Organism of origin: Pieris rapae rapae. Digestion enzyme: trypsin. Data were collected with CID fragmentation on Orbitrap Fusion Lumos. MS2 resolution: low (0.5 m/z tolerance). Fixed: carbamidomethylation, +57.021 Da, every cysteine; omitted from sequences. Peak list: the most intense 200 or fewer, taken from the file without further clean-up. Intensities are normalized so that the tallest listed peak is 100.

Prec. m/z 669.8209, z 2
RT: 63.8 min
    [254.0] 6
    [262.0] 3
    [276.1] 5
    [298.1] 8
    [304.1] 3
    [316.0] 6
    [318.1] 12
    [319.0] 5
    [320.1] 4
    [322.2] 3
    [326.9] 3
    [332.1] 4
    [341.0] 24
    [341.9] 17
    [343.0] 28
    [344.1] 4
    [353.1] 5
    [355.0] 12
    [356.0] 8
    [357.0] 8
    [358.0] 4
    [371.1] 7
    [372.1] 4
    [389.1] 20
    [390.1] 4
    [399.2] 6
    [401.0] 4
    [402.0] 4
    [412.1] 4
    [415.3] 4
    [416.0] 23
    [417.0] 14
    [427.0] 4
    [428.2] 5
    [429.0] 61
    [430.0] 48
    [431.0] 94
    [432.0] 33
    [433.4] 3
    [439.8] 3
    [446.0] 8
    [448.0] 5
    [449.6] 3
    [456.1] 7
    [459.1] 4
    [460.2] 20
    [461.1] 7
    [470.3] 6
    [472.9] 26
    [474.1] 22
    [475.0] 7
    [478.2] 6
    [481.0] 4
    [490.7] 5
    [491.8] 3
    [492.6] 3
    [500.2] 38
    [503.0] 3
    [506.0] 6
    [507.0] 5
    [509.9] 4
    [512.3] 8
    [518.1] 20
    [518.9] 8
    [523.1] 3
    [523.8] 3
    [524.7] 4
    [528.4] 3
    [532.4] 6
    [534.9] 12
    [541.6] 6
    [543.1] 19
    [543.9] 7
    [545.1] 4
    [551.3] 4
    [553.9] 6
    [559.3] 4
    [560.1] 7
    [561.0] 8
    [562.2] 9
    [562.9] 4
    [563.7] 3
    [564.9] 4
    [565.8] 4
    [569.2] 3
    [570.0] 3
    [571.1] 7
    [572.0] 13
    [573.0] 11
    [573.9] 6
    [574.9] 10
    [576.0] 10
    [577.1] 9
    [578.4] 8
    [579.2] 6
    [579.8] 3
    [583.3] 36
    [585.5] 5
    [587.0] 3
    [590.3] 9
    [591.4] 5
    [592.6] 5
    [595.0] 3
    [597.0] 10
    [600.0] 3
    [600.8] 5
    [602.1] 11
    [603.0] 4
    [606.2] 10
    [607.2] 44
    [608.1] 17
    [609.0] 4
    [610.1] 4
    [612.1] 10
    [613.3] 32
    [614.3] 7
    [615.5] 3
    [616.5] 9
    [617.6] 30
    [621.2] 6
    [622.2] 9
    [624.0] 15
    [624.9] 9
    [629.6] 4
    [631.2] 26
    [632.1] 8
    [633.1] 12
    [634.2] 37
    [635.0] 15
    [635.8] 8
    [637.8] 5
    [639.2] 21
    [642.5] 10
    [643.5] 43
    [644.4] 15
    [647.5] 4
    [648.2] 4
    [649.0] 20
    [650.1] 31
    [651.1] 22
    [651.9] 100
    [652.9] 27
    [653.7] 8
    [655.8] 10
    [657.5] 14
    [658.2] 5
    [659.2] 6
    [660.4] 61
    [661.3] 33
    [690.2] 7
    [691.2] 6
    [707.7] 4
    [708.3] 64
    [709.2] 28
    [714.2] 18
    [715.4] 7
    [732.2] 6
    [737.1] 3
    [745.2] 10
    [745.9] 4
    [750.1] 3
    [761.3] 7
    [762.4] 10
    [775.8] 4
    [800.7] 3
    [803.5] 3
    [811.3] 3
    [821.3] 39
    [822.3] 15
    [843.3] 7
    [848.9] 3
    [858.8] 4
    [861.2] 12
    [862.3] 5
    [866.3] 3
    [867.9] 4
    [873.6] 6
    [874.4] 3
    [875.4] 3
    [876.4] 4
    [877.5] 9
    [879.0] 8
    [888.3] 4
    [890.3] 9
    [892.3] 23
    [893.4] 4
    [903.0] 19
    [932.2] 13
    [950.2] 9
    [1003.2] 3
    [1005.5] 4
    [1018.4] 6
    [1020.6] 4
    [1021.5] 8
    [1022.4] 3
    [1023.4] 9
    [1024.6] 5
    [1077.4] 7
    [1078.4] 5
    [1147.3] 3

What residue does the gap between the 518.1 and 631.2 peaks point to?
Gap: 113.1 | Match: leucine or isoleucine (L/I) | Residue mass: 113.1

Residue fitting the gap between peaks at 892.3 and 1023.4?
Observed difference: 131.1. Matching residue: methionine (M). Residue mass: 131.0.

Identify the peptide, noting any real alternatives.
EGEMALTFAAGNK - very strong

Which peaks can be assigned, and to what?
b3-H2O = 298.1; b3 = 316.0; y3 = 318.1; y4 = 389.1; y4 isotope = 390.1; b4-H2O = 429.0; y5 = 460.2; y5 isotope = 461.1; b5-H2O = 500.2; y10 2+ = 512.3; b5 = 518.1; b5 isotope = 518.9; y6 = 607.2; y6 isotope = 608.1; b6 = 631.2; b6 isotope = 632.1; precursor-H2O 2+ = 660.4; y7 = 708.3; y7 isotope = 709.2; b7-H2O = 714.2; b7-H2O isotope = 715.4; b7 = 732.2; y8 = 821.3; y8 isotope = 822.3; b8-H2O = 861.2; b8-H2O isotope = 862.3; y9 = 892.3; y9 isotope = 893.4; y10-H2O = 1005.5; y10 = 1023.4; y10 isotope = 1024.6

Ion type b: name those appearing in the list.
b3, b5, b6 and b7.

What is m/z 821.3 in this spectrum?
m/z: 821.3 | Ion: y8 | Description: the last 8 residues (LTFAAGNK), charge 1+

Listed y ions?
y3, y4, y5, y6, y7, y8, y9 and y10.